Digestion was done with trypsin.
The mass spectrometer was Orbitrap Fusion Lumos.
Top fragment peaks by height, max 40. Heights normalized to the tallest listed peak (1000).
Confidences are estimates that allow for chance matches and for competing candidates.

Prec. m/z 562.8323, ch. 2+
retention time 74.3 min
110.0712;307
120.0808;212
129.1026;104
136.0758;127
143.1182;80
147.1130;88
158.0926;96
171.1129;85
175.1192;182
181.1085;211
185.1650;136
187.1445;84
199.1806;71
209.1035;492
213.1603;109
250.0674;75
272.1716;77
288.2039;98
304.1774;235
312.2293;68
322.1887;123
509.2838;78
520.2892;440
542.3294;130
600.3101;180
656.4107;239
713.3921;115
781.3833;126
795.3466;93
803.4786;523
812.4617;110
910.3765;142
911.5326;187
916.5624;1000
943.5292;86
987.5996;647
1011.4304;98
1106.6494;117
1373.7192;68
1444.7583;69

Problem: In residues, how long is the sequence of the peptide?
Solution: Length: 10 residues.

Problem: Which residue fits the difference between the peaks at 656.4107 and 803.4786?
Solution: The spacing of 147.0679 matches phenylalanine (F), whose residue mass is 147.0684.

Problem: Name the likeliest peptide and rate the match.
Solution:
1. HALFGTILPR [high]

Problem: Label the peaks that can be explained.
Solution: y8 at 916.5624, y9 at 987.5996, y7 at 803.4786, b2 at 209.1035, imm H at 110.0712, y6 at 656.4107, b3-18 at 304.1774, imm F at 120.0808, a2 at 181.1085, y1 at 175.1192, b3 at 322.1887, y1-17 at 158.0926, y2 at 272.1716
Probable second peptide in the scan: VIVVLPDNVR, charge 2, m/z 562.34; its peaks: b2 at 213.1603, b3 at 312.2293, y5 at 600.3101, y6 at 713.3921, y7 at 812.4617, y8 at 911.5326